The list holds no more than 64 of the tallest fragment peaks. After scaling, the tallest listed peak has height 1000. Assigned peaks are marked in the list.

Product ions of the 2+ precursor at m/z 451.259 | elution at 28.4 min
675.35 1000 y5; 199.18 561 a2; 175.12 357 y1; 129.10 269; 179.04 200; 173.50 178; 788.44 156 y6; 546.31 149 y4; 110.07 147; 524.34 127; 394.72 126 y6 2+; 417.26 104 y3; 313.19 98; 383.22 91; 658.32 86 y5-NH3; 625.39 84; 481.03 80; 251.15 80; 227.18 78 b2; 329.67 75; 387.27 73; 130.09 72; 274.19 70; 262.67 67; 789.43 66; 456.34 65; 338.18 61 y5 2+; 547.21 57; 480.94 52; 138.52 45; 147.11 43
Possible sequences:
1. LIEENKR [0.98]
PTMs: none
Molecular formula: C38H68N12O13
Bond coverage: 5 of 6
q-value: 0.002
Protein: Uveal autoantigen with coiled-coil domains and ankyrin repeats (UACA, Q9BZF9)
Location: 584-590
Residues whose order the peaks leave open: N5-K6

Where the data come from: The specimen is from Homo sapiens. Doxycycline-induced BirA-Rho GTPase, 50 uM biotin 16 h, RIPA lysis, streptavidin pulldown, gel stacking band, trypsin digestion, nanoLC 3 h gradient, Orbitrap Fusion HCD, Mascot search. Experimental condition: material: immortalized podocytes, streptavidin pulldown; treatment: BioID bait Rac1; genotype: wild type. Proteolytic enzyme: trypsin. Spectrometer: Orbitrap Fusion.